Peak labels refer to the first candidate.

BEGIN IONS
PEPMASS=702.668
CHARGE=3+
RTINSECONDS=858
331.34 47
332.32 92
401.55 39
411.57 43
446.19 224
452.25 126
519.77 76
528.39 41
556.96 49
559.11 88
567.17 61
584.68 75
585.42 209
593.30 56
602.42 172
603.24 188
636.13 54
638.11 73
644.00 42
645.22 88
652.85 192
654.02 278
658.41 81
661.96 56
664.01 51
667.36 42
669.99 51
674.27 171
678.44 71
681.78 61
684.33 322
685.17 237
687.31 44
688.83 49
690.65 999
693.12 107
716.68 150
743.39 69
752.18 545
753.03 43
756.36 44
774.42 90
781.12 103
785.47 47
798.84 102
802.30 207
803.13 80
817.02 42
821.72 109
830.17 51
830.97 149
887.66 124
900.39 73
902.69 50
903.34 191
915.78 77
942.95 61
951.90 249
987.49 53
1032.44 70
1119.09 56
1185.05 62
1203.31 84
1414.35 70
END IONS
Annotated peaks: y(3) (332.32) | y(4) (446.19) | y(6) (674.27) | y(7) (802.30) | y(8) (903.34) | y(8)++ (452.25) | y(9) (1032.44) | y(14)++ (752.18) | y(15)++ (817.02) | b(5) (603.24) | b(8) (900.39) | b(9) (987.49) | b(11)++ (602.42) | b(12)++ (652.85) | b(13)++ (716.68) | b(14)++ (774.42) | b(15)++ (830.97) | b(16)++ (887.66) | b(17)++ (951.90) | y(12)-H2O++ (645.22) | y(14)-H2O++ (743.39) | b(11)-H2O++ (593.30) | b(17)-H2O++ (942.95) | y(7) 13C (803.13)
Peptide call: EKDTEPVTSSETQDINQGK
Confidence: 0.99
Modifications: none
Elemental formula: C85H140N24O38
Theoretical neutral mass: 2104.9760 Da
Explained intensity: 45%
Protein match: Putative Zn-dependent peptidase (C8U37_10732, A0A2T5ILG3)
Residues the ladder does not order: E1-T4, P6-T8, G18-K19

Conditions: Organism: Trichococcus patagoniensis. Experimental condition: strain: DSM 18806T; material: cells; treatment: growth at 30 °C; extract: French press lysate, in-gel tryptic digest; fraction: gel slice b. The peptides result from digestion with trypsin. The mass spectrometer used was LTQ Orbitrap, with CID as the fragmentation method. MS2 resolution: low (0.5 m/z tolerance).